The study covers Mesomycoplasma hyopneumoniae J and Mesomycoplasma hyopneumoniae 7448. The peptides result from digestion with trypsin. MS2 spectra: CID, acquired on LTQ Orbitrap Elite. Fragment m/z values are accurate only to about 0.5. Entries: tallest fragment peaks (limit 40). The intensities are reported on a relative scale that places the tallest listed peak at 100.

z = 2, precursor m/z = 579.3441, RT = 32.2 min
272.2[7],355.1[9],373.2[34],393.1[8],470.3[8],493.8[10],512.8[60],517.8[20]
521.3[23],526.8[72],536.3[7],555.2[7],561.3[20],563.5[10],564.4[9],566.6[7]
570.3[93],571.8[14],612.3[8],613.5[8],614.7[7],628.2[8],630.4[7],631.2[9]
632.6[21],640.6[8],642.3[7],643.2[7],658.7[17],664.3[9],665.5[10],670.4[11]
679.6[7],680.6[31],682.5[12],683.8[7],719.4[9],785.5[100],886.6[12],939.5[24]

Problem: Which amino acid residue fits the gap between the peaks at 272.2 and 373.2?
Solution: That is a gap of 101.0, so it matches threonine (T) (residue mass 101.0).

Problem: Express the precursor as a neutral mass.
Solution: Applying (m/z − 1.00728) × 2 yields 1156.674 Da.

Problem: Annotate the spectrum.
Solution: 272.2 b(3); 355.1 b(4)-H2O; 373.2 b(4); 393.1 y(7)++; 470.3 b(5); 526.8 b(10)++ or y(10)-H2O++; 536.3 y(10)++; 570.3 precursor-H2O++; 664.3 b(7)-H2O; 670.4 y(6)-H2O; 682.5 b(7); 785.5 y(7); 886.6 y(8); 939.5 b(9)

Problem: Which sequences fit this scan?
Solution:
- SALTPVLKELS 0.99

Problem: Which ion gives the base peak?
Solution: m/z 785.5 is assigned as y(7), that is, the last 7 residues (PVLKELS), charge 1+.

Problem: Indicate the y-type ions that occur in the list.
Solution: y7, y8 and y10.

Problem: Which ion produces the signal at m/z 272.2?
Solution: At m/z 272.2 the ion is b(3), which denotes the first 3 residues (SAL), charge 1+.